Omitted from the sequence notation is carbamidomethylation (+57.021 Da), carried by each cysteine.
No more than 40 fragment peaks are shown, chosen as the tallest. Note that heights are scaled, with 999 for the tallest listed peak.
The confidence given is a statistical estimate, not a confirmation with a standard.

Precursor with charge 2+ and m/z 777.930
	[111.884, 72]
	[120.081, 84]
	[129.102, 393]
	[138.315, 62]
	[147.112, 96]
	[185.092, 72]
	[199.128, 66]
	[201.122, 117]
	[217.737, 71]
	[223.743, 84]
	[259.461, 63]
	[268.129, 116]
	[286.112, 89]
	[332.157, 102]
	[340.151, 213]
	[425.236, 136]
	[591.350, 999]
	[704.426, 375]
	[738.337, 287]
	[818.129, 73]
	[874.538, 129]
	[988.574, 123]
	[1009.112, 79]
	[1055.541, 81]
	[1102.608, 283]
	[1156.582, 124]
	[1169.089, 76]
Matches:
* [Gln->pyro-Glu]-QIDINNGILPSFLK (firm, 99%)
Formula: C72H115N17O21
Calculated monoisotopic mass: 1553.8453 Da
Matched intensity: 73%
Species: Dictyostelium discoideum
Stretches of unproven order: Q1-D3, P10-L13
Ions assigned:
591.350	y5
129.102	y1-H2O
704.426	y6
738.337	b7
1102.608	y10
340.151	b3
874.538	y8
988.574	y9
332.157	internal-PSF
147.112	y1
286.112	internal-NNG
120.081	Imm-F
185.092	internal-PS

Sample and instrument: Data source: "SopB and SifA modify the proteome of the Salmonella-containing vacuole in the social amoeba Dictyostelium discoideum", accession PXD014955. Species listed for the study: Dictyostelium discoideum and Salmonella enterica subsp. enterica serovar Typhimurium str. 14028S. Sample details: fraction: gel slice 4. Protein digestion was performed with trypsin. Acquisition: HCD on Q Exactive.